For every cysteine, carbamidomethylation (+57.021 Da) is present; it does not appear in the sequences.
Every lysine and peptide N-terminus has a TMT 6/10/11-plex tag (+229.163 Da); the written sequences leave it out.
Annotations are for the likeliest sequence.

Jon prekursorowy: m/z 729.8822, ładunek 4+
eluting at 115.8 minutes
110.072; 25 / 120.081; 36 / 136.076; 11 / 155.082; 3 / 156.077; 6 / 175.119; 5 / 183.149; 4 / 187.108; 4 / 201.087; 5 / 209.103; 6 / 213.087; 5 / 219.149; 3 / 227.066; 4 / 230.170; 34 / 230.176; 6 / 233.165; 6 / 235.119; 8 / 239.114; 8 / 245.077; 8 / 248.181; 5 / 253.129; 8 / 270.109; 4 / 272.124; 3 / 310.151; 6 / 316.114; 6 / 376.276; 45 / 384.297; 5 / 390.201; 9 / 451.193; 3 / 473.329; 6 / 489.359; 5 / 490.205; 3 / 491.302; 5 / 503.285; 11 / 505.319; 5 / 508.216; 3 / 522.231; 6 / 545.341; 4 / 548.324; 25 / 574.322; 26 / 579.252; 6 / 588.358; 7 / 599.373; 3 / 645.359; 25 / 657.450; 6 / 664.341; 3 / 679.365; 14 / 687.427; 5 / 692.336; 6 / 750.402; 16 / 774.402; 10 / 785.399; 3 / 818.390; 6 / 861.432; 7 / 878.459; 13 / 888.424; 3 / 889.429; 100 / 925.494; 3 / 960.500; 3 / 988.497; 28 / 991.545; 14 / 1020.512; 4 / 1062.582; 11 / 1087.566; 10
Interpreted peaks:
- 376.276: y1 +K
- 491.302: y2 +D
- 548.324: y3 +G
- 679.365: y4 +M
- 750.402: y5 +A
- 878.459: y6 +Q
- 991.545: y7 +I
- 1062.582: y8 +A
- 785.399: y13 2+
- 390.201: b1 +C
- 503.285: b2 +L
- 574.322: b3 +A
- 645.359: b4 +A
- 774.402: b5 +E
- 889.429: b6 +D
- 988.497: b7 +V
- 1087.566: b8 +V
- 861.432: y6-NH3
- 960.500: a7
- 155.082: int GP
- 201.087: int AE
- 209.103: int HA
- 213.087: int PD
- 227.066: int ED-H2O
- 239.114: int TH
- 245.077: int ED
- 270.109: int GPD
- 272.124: int AAE
- 310.151: int THA
- 316.114: int AED
- 451.193: int PDTH
- 522.231: int PDTHA
- 110.072: imm. H
- 120.081: imm. F
- 230.170: whole tag
Candidate: CLAAEDVVFIGPDTHAIQAMGDK - 0.99
Mods: only the fixed ones | Elemental formula: C122[13C]8H208N30[15N]2O39S2 | Theoretical neutral mass: 2915.4927 Da | Explained intensity: 78% | Backbone bonds with an ion: 17 of 22 | Taxon: Homo sapiens | Neutral mass: 2915.500 Da | Stretches of unproven order: F9-I10, G11-H15

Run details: Organism(s): Homo sapiens. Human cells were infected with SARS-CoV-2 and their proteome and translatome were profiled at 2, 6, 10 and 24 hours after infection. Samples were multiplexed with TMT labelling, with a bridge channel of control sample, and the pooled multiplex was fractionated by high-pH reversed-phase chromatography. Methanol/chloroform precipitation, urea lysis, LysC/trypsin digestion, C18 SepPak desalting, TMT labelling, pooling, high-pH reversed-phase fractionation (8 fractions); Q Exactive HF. Sample conditions: run type: fraction series; material: cells; fraction: 4. Proteins were cut into peptides with trypsin. Measured on Q Exactive HF (HCD).